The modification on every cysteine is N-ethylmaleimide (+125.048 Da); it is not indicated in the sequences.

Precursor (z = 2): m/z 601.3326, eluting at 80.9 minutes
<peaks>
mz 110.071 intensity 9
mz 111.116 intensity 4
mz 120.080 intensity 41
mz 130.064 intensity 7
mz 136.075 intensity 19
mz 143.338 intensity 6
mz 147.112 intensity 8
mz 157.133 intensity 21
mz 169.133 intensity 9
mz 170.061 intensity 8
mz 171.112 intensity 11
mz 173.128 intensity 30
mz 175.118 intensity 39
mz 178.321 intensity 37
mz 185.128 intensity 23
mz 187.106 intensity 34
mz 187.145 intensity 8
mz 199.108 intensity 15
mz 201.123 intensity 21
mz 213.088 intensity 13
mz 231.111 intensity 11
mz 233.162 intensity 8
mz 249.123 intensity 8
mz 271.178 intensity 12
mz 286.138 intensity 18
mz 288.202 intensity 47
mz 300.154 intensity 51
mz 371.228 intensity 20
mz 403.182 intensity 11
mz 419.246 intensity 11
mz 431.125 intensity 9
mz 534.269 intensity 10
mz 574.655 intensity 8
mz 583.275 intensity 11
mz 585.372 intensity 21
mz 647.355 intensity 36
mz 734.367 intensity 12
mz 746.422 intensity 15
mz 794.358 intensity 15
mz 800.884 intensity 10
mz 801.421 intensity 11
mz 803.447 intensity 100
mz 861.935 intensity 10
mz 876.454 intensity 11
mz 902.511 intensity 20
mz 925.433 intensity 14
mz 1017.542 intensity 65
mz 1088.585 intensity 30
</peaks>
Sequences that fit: {"IADVGVLDMLR": "99%"}
PTMs: none
Mass error: -2.5 ppm
Matched intensity: 52%
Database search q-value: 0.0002
Precursor neutral mass: 1200.651 Da
Stretches of unproven order: none
Fragment annotation: y1 (175.12) | y2 (288.20) | y3 (419.25) | y4 (534.27) | y5 (647.36) | y6 (746.42) | y7 (803.45) | y8 (902.51) | y9 (1017.54) | y10 (1088.59) | b2 (185.13) | b3 (300.15) | y2-NH3 (271.18) | a2 (157.13) | internal ADV (286.14)

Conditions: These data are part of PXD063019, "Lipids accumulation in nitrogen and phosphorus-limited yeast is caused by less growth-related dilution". The study covers Yarrowia lipolytica and Rhodotorula toruloides. Sample conditions: strain: IFO0880; material: cells; method: label-free data-dependent acquisition, Orbitrap Fusion Lumos. Proteolysis was carried out with trypsin. Ions fragmented via HCD.